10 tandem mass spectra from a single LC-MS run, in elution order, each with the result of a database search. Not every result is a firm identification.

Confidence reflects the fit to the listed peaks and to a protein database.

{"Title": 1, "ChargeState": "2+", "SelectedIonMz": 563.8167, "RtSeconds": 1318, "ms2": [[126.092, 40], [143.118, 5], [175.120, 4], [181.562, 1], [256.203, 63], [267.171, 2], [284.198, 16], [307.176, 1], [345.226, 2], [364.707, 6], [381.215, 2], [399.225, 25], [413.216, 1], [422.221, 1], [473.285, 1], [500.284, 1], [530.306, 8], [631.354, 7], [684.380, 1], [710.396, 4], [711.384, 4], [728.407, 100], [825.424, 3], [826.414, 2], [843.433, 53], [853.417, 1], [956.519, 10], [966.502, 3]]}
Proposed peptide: K(ac)LDPTGQK(ac)R
Match probability: 0.90
Matched peaks: 728.407 is y6, 256.203 is a2, 843.433 is y7, 126.092 is immonium K(ac)-NH3, 399.225 is b3, 284.198 is b2, 956.519 is y8, 530.306 is y4, 631.354 is y5, 364.707 is y6^2+, 143.118 is a1, 175.120 is y1, 711.384 is y6-NH3, 710.396 is y6-H2O, 825.424 is y7-H2O, 345.226 is y2, 826.414 is y7-NH3, 381.215 is b3-H2O, 267.171 is b2-NH3, 422.221 is y7^2+, 473.285 is y3, 307.176 is y5-H2O^2+, 413.216 is y7-H2O^2+

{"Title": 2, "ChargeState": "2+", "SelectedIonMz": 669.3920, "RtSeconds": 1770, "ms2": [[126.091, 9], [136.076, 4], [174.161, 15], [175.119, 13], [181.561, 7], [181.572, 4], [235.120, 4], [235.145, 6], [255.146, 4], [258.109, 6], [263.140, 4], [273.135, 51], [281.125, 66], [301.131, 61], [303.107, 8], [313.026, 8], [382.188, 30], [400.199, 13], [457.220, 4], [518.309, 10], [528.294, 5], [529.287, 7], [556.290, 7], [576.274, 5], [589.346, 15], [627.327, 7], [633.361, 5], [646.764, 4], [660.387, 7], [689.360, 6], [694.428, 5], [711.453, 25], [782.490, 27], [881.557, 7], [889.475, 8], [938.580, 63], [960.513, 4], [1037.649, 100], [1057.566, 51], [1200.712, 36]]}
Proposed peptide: HYVGVAPK(ac)VK(ac)R
Match probability: 0.85
Matched peaks: 1037.649 is y9, 938.580 is y8, 301.131 is b2, 273.135 is a2, 1200.712 is y10, 382.188 is b3-H2O, 782.490 is y6, 711.453 is y5, 400.199 is b3, 175.119 is y1, 126.091 is immonium K(ac)-NH3, 881.557 is y7, 660.387 is parent-H2O^2+, 627.327 is b6, 556.290 is b5, 235.145 is internal YV-CO, 694.428 is y5-NH3, 528.294 is a5, 457.220 is b4, 263.140 is internal YV, 136.076 is immonium Y

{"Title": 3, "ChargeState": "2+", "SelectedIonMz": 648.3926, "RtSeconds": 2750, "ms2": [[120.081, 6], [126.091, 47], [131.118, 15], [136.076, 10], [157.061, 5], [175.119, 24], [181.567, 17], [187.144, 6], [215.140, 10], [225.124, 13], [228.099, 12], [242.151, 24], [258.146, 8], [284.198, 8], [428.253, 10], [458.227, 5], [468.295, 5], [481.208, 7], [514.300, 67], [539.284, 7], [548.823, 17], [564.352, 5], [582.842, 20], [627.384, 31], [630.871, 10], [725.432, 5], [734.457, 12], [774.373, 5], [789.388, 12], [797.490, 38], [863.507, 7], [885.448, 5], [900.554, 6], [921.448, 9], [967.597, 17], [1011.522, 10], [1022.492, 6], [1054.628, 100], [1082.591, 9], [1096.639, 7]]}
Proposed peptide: LQSK(ac)K(ac)LPIER
Match probability: 0.90
Matched peaks: 1054.628 is y8, 514.300 is y4, 126.091 is immonium K(ac)-NH3, 797.490 is y6, 627.384 is y5, 242.151 is b2, 175.119 is y1, 582.842 is y9-H2O^2+, 967.597 is y7, 225.124 is b2-NH3, 428.253 is internal SK(ac)K(ac), 284.198 is internal K(ac)L, 258.146 is internal SK(ac)

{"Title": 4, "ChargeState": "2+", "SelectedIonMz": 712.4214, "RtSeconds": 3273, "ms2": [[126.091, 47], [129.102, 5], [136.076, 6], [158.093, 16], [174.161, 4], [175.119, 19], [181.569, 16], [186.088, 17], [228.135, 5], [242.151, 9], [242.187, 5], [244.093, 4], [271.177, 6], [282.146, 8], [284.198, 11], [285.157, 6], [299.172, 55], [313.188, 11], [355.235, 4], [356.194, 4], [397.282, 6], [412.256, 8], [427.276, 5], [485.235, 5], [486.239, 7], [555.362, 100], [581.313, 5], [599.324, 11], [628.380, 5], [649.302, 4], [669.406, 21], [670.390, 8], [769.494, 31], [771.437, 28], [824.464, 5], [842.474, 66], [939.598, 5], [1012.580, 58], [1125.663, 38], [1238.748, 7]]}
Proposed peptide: NALLK(ac)ATDPK(ac)LR
Match probability: 0.90
Matched peaks: 555.362 is y4, 842.474 is y7, 1012.580 is y8, 299.172 is b3, 126.091 is immonium K(ac)-NH3, 1125.663 is y9, 771.437 is y6, 175.119 is y1, 186.088 is b2, 158.093 is a2, 284.198 is internal LK(ac), 242.151 is internal K(ac)A, 670.390 is y5, 412.256 is b4, 282.146 is b3-NH3, 1238.748 is y10, 271.177 is a3, 397.282 is internal LLK(ac), 824.464 is y7-H2O, 355.235 is internal LK(ac)A

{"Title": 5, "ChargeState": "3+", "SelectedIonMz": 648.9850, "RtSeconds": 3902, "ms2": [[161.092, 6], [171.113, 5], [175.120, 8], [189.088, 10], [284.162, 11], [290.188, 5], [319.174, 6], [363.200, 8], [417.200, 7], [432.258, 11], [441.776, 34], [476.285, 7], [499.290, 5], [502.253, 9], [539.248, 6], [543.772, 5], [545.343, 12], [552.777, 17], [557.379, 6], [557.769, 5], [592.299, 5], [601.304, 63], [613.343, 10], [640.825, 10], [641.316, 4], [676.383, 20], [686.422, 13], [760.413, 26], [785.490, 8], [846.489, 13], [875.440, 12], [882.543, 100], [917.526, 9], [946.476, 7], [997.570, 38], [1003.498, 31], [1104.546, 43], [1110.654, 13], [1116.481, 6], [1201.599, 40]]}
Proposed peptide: K(ac)FYGDNC(cam)TAK(ac)MILSGR
Match probability: 0.40
Matched peaks: 676.383 is y6, 846.489 is y7, 545.343 is y5, 432.258 is y4, 917.526 is y8, 175.120 is y1, 319.174 is y3, 290.188 is a2

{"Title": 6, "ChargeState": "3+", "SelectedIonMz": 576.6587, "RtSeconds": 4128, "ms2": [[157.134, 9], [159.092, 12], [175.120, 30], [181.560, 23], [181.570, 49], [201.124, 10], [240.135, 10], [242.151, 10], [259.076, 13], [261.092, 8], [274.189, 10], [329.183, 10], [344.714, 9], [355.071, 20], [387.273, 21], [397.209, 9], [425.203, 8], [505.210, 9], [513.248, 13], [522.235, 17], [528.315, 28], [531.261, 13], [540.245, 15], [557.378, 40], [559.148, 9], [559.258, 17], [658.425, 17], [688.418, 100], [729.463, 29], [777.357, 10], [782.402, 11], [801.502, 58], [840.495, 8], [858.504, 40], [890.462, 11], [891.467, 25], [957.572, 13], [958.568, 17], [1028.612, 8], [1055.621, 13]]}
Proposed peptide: EEAISK(ac)AVEATK(ac)LVR
Match probability: 0.90
Matched peaks: 557.378 is y4, 858.504 is y7, 175.120 is y1, 729.463 is y6, 387.273 is y3, 658.425 is y5, 957.572 is y8, 329.183 is internal SK(ac)A, 274.189 is y2, 840.495 is y7-H2O, 425.203 is b4-H2O, 1028.612 is y9

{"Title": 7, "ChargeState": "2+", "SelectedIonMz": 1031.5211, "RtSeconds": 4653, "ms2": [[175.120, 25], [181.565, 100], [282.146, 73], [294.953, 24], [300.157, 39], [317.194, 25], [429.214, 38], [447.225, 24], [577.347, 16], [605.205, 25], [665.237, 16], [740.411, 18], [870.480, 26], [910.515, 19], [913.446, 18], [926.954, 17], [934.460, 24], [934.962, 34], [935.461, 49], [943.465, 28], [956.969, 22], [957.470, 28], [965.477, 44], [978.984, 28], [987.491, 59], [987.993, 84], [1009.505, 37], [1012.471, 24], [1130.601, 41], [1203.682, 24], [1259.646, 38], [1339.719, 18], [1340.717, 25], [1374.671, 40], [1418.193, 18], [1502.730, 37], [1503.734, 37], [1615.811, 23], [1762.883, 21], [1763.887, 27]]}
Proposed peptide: EK(ac)FLQDEGYK(ac)YFIAAR
Match probability: 0.80
Matched peaks: 282.146 is b2-H2O, 935.461 is b15-H2O^2+, 1130.601 is y9, 1374.671 is y11, 300.157 is b2, 1259.646 is y10, 429.214 is b3-H2O, 1503.734 is y12 M+1, 1502.730 is y12, 1763.887 is y14 M+1, 175.120 is y1, 317.194 is y3, 447.225 is b3, 1615.811 is y13, 1762.883 is y14, 910.515 is y7, 740.411 is y6, 577.347 is y5

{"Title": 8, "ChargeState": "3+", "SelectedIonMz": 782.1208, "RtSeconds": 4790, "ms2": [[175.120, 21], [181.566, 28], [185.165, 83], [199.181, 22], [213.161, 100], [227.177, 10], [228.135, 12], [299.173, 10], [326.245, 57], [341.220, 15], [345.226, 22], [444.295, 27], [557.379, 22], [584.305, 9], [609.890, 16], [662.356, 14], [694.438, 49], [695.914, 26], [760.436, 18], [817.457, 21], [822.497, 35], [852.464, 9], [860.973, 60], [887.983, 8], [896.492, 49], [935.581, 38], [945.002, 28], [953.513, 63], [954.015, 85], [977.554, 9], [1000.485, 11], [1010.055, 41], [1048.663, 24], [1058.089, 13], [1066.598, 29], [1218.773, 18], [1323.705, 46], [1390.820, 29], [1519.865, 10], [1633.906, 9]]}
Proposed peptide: IVLLNASNEGDK(ac)LLQHIVK(ac)R
Match probability: 0.90
Matched peaks: 213.161 is b2, 954.015 is y16^2+ M+1, 185.165 is a2, 953.513 is y16^2+, 860.973 is y14^2+, 326.245 is b3, 694.438 is y5, 896.492 is y15^2+, 1010.055 is y17^2+, 935.581 is y7, 822.497 is y6, 1390.820 is y11, 1066.598 is y18^2+, 945.002 is y16-NH3^2+, 444.295 is y3, 695.914 is y11^2+, 1048.663 is y8, 345.226 is y2, 199.181 is internal LL-CO, 557.379 is y4, 175.120 is y1, 817.457 is y13^2+, 1218.773 is y9, 760.436 is y12^2+, 609.890 is y9^2+, 341.220 is internal LLN, 1058.089 is y18-NH3^2+, 228.135 is internal LN, 227.177 is internal LL, 299.173 is internal LNA, 1519.865 is y12, 1633.906 is y13, 852.464 is y14-NH3^2+, 887.983 is y15-NH3^2+

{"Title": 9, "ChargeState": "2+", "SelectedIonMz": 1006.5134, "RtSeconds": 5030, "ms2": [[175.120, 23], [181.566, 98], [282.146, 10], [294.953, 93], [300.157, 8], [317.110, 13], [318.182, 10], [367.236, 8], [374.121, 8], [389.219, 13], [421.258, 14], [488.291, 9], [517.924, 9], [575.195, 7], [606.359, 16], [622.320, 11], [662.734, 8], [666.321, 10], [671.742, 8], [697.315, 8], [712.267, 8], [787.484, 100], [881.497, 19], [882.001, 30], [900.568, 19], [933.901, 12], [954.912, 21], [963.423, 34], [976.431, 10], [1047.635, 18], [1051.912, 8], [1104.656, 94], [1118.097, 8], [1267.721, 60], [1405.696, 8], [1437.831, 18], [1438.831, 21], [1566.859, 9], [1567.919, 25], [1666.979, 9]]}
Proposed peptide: SNDEEK(ac)YGFIPK(ac)VFVR
Match probability: 0.90
Matched peaks: 787.484 is y6, 1104.656 is y9, 1267.721 is y10, 175.120 is y1, 1438.831 is y11 M+1, 900.568 is y7, 1437.831 is y11, 1047.635 is y8, 421.258 is y3, 317.110 is b3, 282.146 is internal EK(ac)-H2O, 318.182 is internal GFI, 1566.859 is y12, 300.157 is internal EK(ac), 374.121 is internal DEE, 367.236 is internal PK(ac)V, 575.195 is b5

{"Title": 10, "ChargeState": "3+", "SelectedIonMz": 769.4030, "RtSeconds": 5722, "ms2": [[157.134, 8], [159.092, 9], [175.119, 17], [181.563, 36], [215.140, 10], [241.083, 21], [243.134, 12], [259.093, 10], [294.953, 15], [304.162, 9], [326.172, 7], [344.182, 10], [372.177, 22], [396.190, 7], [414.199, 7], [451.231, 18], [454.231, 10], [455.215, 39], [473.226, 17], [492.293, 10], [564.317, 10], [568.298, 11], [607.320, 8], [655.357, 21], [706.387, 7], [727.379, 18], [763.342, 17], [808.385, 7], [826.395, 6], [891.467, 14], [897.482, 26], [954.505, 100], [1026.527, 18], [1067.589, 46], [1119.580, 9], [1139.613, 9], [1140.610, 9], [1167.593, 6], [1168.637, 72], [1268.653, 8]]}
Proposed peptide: EK(ac)NPDLSVLELEELYFK(ac)R
Match probability: 0.85
Matched peaks: 897.482 is y6, 372.177 is internal ELE, 655.357 is y4, 1026.527 is y7, 175.119 is y1, 492.293 is y3, 454.231 is b8-H2O^2+, 1140.610 is y8 M+1, 1139.613 is y8, 1268.653 is y9, 396.190 is b3-H2O, 326.172 is internal PDL, 808.385 is b7-H2O, 414.199 is b3, 826.395 is b7, 1167.593 is b10

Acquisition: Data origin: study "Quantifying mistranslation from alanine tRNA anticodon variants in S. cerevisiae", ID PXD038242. Derived from Saccharomyces cerevisiae. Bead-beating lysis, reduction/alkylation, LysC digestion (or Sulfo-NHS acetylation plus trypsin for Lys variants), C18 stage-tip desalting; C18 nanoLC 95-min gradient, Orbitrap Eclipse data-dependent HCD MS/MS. Experimental condition: material: cells; medium: medium lacking leucine and uracil. The enzyme used for digestion was trypsin. The instrument was Orbitrap Eclipse, and the fragmentation method was HCD.